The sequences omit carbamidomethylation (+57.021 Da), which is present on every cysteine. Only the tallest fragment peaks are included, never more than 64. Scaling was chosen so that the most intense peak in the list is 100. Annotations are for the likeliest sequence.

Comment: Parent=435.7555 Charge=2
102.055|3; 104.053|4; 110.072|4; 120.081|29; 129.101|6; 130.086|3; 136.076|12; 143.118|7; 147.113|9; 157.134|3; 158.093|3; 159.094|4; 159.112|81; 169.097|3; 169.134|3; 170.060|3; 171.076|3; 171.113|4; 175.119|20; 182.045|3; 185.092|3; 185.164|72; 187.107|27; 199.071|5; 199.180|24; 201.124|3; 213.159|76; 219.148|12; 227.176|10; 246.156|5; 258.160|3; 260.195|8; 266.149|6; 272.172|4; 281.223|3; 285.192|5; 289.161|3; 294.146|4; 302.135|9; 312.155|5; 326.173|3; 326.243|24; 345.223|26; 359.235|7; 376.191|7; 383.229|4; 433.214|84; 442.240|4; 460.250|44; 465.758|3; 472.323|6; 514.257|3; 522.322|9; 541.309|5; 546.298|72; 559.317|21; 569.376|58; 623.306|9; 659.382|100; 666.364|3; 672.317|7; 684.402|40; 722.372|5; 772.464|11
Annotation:
- y1, 175.12
- y2, 246.16
- y3, 359.24
- y4, 472.32
- y5, 569.38
- y5^2, 285.19
- y6, 684.40
- b2, 187.11
- b3, 302.14
- y1-17, 158.09
- y7-18^2, 383.23
- b2-18, 169.10
- a2, 159.11
- internal-VDP, 312.16
- internal-DPL, 326.17
Peptide call: SVDPLLAR
Chance of being right: 0.99
Modified residues: none; Error: -0.7 ppm; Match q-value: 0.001; Residues the ladder does not order: S1-V2

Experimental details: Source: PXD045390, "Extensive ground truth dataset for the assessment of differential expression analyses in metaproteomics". Proteins were proteolysed with trypsin. Tandem mass spectra were obtained on Orbitrap Exploris 480 by means of HCD fragmentation.